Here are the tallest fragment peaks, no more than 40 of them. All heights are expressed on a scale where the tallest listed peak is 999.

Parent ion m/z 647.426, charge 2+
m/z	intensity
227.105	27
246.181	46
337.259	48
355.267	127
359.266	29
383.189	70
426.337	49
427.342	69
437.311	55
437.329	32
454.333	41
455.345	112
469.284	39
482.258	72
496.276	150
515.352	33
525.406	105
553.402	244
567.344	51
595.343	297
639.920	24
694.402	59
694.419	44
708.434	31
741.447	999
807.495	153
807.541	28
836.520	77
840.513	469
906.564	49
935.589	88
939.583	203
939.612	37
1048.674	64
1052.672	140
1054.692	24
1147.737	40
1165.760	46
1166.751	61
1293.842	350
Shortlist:
1. KLLVVPEGVLVK (prob. 0.99)
Share of listed intensity explained: 79%
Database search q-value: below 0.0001
Precursor neutral mass: 1292.837 Da
Residues whose order the peaks leave open: P6-E7
Peak assignments: y(2) 246.181, b(3)-H2O 337.259, b(3) 355.267, y(3) 359.266, int. VPEG 383.189, b(4)-NH3 437.311, b(4) 454.333, int. PEGVL 496.276, y(5) 515.352, a(5) 525.406, b(5) 553.402, int. PEGVLV 595.343, y(7) 741.447, b(8) 836.520, y(8) 840.513, b(9) 935.589, y(9) 939.583, b(10) 1048.674, y(10) 1052.672, b(11) 1147.737, y(11) 1165.760, prec 1293.842

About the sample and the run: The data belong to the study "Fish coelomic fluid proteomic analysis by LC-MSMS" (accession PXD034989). The digest was prepared with trypsin. Acquired on timsTOF Pro.